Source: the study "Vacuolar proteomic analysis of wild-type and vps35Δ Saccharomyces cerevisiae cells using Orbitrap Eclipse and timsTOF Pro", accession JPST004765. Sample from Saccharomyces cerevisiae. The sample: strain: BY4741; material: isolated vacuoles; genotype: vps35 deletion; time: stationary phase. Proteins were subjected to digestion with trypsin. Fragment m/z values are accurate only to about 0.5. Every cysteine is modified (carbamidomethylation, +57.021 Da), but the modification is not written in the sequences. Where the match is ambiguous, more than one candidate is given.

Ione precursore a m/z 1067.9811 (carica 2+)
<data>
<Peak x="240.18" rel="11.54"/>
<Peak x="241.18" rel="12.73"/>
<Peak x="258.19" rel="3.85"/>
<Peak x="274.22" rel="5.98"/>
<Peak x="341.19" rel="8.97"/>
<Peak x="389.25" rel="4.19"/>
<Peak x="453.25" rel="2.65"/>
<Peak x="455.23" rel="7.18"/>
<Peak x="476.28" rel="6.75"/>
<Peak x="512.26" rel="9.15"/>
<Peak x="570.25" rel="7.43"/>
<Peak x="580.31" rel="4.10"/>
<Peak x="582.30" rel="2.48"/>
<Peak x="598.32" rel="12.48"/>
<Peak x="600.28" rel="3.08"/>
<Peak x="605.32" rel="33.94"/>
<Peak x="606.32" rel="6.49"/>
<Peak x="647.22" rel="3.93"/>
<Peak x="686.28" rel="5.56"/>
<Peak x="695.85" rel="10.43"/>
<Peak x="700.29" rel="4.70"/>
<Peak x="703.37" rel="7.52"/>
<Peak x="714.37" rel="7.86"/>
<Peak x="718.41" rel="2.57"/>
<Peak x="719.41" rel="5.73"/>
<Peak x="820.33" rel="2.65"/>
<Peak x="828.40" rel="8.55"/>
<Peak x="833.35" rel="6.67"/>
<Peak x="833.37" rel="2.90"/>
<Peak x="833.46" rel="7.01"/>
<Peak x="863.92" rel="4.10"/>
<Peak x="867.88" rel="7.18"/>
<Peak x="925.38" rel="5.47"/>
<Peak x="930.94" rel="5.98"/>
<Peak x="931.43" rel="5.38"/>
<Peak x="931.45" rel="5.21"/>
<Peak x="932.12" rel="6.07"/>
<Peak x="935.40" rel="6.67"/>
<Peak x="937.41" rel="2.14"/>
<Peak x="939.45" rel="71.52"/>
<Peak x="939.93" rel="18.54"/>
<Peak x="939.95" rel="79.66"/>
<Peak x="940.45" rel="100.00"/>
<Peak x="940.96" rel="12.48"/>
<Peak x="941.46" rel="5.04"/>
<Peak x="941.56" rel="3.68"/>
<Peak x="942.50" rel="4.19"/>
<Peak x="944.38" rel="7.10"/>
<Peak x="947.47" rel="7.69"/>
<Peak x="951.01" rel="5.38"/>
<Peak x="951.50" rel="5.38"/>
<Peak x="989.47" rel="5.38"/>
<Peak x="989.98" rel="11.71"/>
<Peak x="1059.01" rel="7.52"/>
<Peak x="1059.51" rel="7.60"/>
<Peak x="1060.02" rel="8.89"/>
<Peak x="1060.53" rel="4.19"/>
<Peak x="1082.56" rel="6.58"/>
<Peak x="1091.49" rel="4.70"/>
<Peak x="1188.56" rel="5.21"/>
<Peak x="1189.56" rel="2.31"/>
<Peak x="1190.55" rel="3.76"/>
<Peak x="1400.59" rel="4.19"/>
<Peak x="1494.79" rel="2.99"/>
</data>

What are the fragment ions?
274.22 = y2; 389.25 = y3; 476.28 = y4; 605.32 = y5; 718.41 = y6; 947.47 = y8; 939.45 = y16++; 258.19 = b3; 598.32 = b6; 1188.56 = b11; 700.29 = y6-H2O; 240.18 = b3-H2O; 241.18 = b3-NH3; 580.31 = b6-H2O; 925.38 = b9-NH3; 1400.59 = b13-NH3; 570.25 = a6; 1059.01 = p-H2O++; 606.32 = y5 isotope; 1189.56 = b11 isotope

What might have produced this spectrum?
ASVPNENDDFVDNLESDVR
Certainty: 99%
Alternative assignments: none in contention

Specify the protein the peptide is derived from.
Vacuolar transporter chaperone 3 complex subunit 3 (VTC3, Q02725), residues 234 to 252.

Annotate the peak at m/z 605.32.
That peak, m/z 605.32, is y5: the last 5 residues (ESDVR), charge 1+.